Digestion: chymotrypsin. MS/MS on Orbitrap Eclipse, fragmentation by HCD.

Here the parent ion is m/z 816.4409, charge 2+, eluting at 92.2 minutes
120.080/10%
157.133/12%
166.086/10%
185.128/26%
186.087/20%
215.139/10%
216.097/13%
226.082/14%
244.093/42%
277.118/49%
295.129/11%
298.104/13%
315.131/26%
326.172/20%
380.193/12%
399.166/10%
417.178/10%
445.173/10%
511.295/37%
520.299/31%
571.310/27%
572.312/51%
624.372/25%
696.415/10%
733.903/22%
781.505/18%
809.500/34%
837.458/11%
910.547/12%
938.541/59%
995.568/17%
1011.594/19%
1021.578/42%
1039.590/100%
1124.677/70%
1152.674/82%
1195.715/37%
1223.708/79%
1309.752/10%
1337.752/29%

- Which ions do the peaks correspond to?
  166.086 y1 +F; 295.129 y2 +E; 185.128 b2 +IA; 696.415 b8; 809.500 b9 +I; 938.541 b10 +E; 1039.590 b11 +T; 520.299 b11²⁺; 1152.674 b12 +I; 1223.708 b13 +A; 1337.752 b14 +N; 733.903 b15²⁺ +E; 277.118 y2-H2O; 1021.578 b11-H2O; 511.295 b11-H2O²⁺; 157.133 a2; 781.505 a9; 910.547 a10; 1011.594 a11; 1124.677 a12; 1195.715 a13; 1309.752 a14; 186.087 internal-AN; 215.139 internal-TI; 216.097 internal-NE-CO; 226.082 internal-NE-H2O; 244.093 internal-NE; 315.131 internal-ANE; 120.080 F immonium

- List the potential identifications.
  IAVARAGGIETIANEF (very strong, 99%)

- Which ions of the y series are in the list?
  y1 and y2.